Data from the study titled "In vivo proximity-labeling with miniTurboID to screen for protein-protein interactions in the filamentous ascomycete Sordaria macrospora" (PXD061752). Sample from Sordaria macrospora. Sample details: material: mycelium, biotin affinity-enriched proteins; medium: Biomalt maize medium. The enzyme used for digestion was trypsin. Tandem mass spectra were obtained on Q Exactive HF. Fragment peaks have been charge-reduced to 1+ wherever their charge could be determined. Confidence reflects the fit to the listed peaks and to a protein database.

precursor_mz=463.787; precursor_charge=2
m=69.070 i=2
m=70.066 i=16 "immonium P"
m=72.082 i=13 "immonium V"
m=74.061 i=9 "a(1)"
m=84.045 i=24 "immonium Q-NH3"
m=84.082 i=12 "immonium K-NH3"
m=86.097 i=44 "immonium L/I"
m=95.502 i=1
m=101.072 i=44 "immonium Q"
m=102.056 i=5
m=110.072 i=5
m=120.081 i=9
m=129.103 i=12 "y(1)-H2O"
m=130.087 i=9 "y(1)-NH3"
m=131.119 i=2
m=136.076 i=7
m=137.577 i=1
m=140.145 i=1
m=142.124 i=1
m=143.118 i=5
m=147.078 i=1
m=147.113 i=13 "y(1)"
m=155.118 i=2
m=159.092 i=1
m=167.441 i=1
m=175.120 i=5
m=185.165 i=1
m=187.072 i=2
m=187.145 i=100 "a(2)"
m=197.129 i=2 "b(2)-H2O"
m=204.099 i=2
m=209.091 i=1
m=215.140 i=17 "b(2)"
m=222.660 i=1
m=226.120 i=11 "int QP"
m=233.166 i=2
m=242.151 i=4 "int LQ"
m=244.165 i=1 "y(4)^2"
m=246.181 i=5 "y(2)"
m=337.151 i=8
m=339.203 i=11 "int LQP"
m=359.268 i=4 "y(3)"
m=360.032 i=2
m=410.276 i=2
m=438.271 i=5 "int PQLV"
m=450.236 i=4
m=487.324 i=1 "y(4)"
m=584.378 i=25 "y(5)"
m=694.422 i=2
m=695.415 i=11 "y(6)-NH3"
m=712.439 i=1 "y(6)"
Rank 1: TLQPQLVK [99%]
Mods: none | Chemical formula: C42H75N11O12 | Calculated mass: 925.5597 Da | Cleavages seen: 6 of 7 | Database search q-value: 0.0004 | Protein: Uncharacterized protein (SMACR_08016, A0A8S8ZWG8) | Protein positions: 184-191 | Organism: Sordaria macrospora